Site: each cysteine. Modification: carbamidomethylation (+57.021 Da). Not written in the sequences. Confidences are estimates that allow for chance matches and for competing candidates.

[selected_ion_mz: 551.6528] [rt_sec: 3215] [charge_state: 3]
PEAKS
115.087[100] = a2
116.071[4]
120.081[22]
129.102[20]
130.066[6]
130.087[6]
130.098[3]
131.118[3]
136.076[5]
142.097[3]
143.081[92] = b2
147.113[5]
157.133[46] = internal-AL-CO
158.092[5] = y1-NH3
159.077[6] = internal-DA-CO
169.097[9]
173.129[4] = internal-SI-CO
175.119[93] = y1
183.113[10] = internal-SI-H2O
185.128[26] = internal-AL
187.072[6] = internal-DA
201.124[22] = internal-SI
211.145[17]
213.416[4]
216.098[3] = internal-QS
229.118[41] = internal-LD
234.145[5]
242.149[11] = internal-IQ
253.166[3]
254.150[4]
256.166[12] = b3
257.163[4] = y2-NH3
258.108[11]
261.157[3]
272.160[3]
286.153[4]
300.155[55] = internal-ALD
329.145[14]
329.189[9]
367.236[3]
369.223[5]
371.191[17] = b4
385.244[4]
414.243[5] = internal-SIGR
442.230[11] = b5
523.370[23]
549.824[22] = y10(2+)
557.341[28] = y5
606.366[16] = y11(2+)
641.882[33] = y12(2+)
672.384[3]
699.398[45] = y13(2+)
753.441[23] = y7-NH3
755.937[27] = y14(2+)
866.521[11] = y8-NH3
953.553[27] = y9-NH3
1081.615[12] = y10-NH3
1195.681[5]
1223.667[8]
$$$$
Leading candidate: AALDAIQSIGRPSVVR 0.90
Modified residues: none; Chemical formula: C71H125N23O22; Calculated monoisotopic mass: 1651.9370 Da; Bond coverage: 7 of 15; Observed mass: 1651.937 Da; Residues the ladder does not order: Q7-R11, P12-V15

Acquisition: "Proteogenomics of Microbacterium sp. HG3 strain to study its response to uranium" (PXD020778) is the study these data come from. Source species: Microbacterium sp. Conditions of this sample: strain: HG3. Protease for the digest: trypsin. Instrument of acquisition: Q Exactive HF.